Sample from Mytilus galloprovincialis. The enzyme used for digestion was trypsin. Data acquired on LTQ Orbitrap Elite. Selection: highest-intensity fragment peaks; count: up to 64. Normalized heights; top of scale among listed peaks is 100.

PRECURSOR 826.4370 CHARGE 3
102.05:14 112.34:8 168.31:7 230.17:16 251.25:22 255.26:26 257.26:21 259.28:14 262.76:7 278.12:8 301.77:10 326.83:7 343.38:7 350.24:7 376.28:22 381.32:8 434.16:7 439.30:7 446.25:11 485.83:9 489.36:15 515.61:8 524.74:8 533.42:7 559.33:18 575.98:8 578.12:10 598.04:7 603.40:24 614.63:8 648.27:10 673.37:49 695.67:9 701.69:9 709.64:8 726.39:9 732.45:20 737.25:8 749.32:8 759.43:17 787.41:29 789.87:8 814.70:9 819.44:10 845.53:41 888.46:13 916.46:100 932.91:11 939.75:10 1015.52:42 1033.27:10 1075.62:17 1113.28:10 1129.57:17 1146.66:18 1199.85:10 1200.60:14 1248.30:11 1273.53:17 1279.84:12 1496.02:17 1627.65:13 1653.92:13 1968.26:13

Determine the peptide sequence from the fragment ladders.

Charge 3+ and m/z 826.4370 put the neutral mass of the precursor at 2476.289 Da.

Stepping through the y ions from the C-terminus, beginning from water plus a proton (19.018):
y1 376.28: +357.26 = K(+229.16)
y2 489.36: +113.08 = L/I
y3 603.40: +114.04 = N
y4 732.45: +129.05 = E
y5 845.53: +113.08 = L/I
y7 1075.62: +230.09 = a gap that may be E + T, or M + V (this step gives no order)
y8 1146.66: +71.04 = A
Beyond the last y ion, up to the whole peptide (MH+): 1330.64 = a gap, left open

b series (read from the N-terminus; start 1.007, a proton):
b2 446.25: +445.24 = a gap that may be D + T, or E + S, after taking off the terminal +229.16 (this step gives no order)
b3 559.33: +113.08 = L/I
b4 673.37: +114.04 = N
b5 787.41: +114.04 = N
b6 916.46: +129.05 = E
b7 1015.52: +99.06 = V
b8 1129.57: +114.05 = N
b9 1200.60: +71.03 = A

b 1200.60 plus y 1146.66 differs from the neutral mass plus two protons by 131.04 = M

From these steps alone: [445.24 Da]LNNEVNAMA[230.09 Da]LENLK(tmt). Each L may be isoleucine.

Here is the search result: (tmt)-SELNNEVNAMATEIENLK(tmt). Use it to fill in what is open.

- (tmt)-SE: calculated 445.238, observed 445.24
- TE: calculated 230.090, observed 230.09
Peptide mass: 2476.288 Da (calculated).

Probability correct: 99%
Marked peaks:
y1	376.28
y2	489.36
y3	603.40
y4	732.45
y5	845.53
y7	1075.62
y8	1146.66
b2	446.25
b3	559.33
b4	673.37
b5	787.41
b6	916.46
b7	1015.52
b8	1129.57
b9	1200.60
a6	888.46
imm(E)	102.05
whole tag	230.17